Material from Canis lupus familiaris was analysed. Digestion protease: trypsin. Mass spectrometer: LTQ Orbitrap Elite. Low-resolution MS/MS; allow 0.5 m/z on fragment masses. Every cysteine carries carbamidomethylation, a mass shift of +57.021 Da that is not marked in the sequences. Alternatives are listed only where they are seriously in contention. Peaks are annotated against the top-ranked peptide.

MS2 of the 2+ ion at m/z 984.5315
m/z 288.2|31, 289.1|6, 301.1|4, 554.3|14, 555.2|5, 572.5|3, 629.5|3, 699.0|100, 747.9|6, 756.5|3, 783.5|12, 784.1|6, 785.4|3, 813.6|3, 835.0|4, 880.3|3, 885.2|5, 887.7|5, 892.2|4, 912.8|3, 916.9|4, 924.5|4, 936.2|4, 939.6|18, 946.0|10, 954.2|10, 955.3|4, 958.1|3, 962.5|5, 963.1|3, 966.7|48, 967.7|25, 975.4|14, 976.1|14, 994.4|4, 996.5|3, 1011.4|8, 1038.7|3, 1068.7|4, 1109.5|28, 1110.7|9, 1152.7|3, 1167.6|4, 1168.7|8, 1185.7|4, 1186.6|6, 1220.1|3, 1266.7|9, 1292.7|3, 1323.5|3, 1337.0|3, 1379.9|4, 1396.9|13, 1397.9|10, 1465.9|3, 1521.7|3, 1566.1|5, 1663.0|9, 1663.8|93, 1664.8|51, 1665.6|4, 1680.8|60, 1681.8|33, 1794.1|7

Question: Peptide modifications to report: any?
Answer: None to report.

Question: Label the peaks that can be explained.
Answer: 288.2 y(2) | 629.5 y(5) | 783.5 y(7) | 939.6 y(8) | 1068.7 y(9) | 1396.9 y(12) | 699.0 y(12)++ | 756.5 y(13)++ | 885.2 y(16)++ | 301.1 b(3) | 572.5 b(6) | 1185.7 b(11) | 1680.8 b(16) | 1794.1 b(17) | 1152.7 y(10)-NH3 | 1266.7 y(11)-NH3 | 1379.9 y(12)-NH3 | 554.3 b(6)-H2O | 1167.6 b(11)-H2O | 1168.7 b(11)-NH3 | 1663.0 b(16)-H2O | 1663.8 b(16)-NH3 | 975.4 precursor-H2O++ | 1397.9 y(12) isotope | 1664.8 b(16)-NH3 isotope | 1681.8 b(16) isotope

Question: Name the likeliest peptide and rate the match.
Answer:
#1 QATVGDINTERPGLLDLR (99%)

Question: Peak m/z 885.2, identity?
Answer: The ion y(16)++ accounts for m/z 885.2: the last 16 residues (TVGDINTERPGLLDLR), charge 2+.

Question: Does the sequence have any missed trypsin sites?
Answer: Zero missed sites.

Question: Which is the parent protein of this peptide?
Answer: Acyl-CoA-binding protein (DBI, Q9TQX6), residues 34 to 51; the same sequence is also encoded elsewhere (other genes: 1).

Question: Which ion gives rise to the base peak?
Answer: At m/z 699.0: y(12)++, corresponding to the last 12 residues (INTERPGLLDLR), charge 2+.